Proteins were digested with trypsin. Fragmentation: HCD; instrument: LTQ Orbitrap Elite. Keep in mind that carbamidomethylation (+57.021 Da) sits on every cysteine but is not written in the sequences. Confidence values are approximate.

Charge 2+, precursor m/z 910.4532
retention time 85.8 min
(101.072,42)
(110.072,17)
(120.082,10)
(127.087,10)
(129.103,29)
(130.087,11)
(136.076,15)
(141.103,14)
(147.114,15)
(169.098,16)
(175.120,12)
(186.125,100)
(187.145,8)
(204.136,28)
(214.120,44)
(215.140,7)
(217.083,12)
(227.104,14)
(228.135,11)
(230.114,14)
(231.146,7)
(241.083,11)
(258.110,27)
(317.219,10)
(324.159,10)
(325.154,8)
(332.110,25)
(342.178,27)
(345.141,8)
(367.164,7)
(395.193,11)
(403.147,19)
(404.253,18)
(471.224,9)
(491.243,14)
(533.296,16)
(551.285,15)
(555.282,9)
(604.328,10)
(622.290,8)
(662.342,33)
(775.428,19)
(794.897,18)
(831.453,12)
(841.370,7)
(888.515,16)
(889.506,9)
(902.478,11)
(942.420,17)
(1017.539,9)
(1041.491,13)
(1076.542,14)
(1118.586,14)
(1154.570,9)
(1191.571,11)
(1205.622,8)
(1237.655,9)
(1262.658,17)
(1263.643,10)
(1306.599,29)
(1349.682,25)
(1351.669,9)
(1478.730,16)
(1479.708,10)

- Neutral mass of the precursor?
  A neutral mass of 1818.892 Da follows from (m/z − 1.00728) × 2.

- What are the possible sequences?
  NVQESGSTELIEESIGK
Estimated confidence: 0.99

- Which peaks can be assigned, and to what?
  101.072 [imm. Q], 129.103 [y1-H2O], 130.087 [y1-NH3], 147.114 [y1], 186.125 [a2], 204.136 [y2], 214.120 [b2], 217.083 [internal ES], 228.135 [internal VQ], 230.114 [internal QE-CO], 258.110 [internal QE], 317.219 [y3], 325.154 [b3-NH3], 342.178 [b3], 345.141 [internal QES], 404.253 [y4], 471.224 [b4], 533.296 [y5], 551.285 [y10-NH3²⁺], 662.342 [y6], 775.428 [y7], 794.897 [y15-H2O²⁺], 888.515 [y8], 1017.539 [y9], 1118.586 [y10], 1205.622 [y11], 1262.658 [y12], 1349.682 [y13], 1478.730 [y14]